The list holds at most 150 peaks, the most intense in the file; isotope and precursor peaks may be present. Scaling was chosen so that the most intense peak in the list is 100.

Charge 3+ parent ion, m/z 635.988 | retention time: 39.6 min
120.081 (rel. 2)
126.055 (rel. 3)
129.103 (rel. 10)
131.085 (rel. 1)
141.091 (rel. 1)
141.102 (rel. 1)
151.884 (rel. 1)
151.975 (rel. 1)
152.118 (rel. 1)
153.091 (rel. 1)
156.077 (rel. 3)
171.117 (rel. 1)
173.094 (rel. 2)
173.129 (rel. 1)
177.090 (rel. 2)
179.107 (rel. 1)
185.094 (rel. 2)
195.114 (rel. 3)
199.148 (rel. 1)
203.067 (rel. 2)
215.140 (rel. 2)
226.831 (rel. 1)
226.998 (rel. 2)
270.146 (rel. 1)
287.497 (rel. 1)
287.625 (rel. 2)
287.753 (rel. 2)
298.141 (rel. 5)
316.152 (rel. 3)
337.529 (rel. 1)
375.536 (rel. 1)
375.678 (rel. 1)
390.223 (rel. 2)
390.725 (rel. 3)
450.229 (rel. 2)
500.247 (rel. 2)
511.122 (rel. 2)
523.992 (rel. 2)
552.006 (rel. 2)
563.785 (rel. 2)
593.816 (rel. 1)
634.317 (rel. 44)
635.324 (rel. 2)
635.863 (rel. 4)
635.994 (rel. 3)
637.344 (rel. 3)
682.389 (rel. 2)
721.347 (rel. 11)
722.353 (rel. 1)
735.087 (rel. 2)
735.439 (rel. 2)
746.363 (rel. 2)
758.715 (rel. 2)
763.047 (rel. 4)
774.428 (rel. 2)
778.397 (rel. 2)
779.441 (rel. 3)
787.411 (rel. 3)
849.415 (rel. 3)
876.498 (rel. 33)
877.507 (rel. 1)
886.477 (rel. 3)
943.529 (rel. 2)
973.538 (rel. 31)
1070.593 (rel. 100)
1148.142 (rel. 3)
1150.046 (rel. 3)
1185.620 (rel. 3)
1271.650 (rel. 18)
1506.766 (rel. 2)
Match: DSILKSELGNQSPSTSSR
Match confidence: 90%
Elemental formula: C77H132N24O32
Explained intensity: 23%
Bond coverage: 8 of 17
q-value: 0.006
Protein: Torsin-1A-interacting protein 1 (TOR1AIP1, Q5JTV8)
Protein's organism: Homo sapiens
Precursor neutral mass: 1904.942 Da
Order not fixed by the main ion series: D1-S2, L4-L8, P13-S14, T15-R18
Peaks accounted for: 450.23 y(4) | 634.32 y(6) | 721.35 y(7) | 849.42 y(8) | 203.07 b(2) | 316.15 b(3) | 886.48 b(8) | 943.53 b(9) | 1185.62 b(11) | 787.41 y(15)-NH3 2+ | 298.14 b(3)-H2O | 635.99 precursor 3+ | 635.32 y(6) isotope | 722.35 y(7) isotope

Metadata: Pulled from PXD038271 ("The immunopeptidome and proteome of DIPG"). The sample comes from Homo sapiens. Immunopeptidomics of patient-derived diffuse intrinsic pontine glioma (DIPG) cell lines to find HLA class I-presented peptide targets for immunotherapy. Four HLA-A*02:01-positive cell lines were lysed and HLA complexes captured sequentially, first with the anti-HLA-A2 antibody BB7.2, then with the pan class I antibody W6/32, giving one run per antibody per line. Conditions of this sample: strain: SU-DIPG35; material: cultured cells; health: diffuse intrinsic pontine glioma; medium: tumor stem medium; extract: HLA-A2 peptide pull-down (BB7.2); method: Q Exactive Plus, nanoLC-MS/MS DDA. Peptides analyzed as is, no protease digest.